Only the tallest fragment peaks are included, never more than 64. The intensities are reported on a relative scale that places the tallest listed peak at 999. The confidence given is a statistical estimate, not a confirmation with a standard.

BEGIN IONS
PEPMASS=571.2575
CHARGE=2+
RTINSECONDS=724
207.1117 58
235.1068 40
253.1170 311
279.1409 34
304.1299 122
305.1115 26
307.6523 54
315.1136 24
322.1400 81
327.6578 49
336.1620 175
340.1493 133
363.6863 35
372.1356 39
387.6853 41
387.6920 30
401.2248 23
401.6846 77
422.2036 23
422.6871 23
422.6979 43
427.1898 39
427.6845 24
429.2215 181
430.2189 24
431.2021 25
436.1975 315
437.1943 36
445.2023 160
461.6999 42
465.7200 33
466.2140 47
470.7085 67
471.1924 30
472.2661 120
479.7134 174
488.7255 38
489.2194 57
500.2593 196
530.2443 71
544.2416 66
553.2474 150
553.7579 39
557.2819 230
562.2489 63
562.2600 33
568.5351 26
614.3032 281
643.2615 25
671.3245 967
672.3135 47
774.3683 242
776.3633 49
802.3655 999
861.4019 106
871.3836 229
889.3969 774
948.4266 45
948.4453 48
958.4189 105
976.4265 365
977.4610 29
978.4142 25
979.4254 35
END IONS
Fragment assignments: 253.1170 -> y2 +SF, 340.1493 -> y3 +S, 471.1924 -> y4 +M, 429.2215 -> b4, 500.2593 -> b5 +A, 557.2819 -> b6 +G, 279.1409 -> b6(2+), 614.3032 -> b7 +G, 307.6523 -> b7(2+), 671.3245 -> b8 +G, 336.1620 -> b8(2+), 802.3655 -> b9 +M, 401.6846 -> b9(2+), 889.3969 -> b10 +S, 445.2023 -> b10(2+), 976.4265 -> b11 +S, 488.7255 -> b11(2+), 235.1068 -> y2-18, 322.1400 -> y3-18, 327.6578 -> b8-17(2+), 871.3836 -> b10-18, 436.1975 -> b10-18(2+), 958.4189 -> b11-18, 479.7134 -> b11-18(2+), 401.2248 -> a4, 472.2661 -> a5, 774.3683 -> a9, 861.4019 -> a10, 562.2489 -> precursor-18(2+)
Match: RGSQAGGGMSSF 0.99
Mods: none | Chemical formula: C45H72N16O17S | Share of listed intensity explained: 81% | Cleavages seen: 8 of 11 | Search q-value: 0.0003 | Taxon: Mus musculus | Measured neutral mass: 1140.500 Da

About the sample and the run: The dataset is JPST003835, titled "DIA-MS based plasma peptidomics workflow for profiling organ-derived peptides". Organism(s): Mus musculus. The sample: material: muscle; extract: endogenous peptide extract. The workflow contained no protease digestion step. Acquired on timsTOF HT.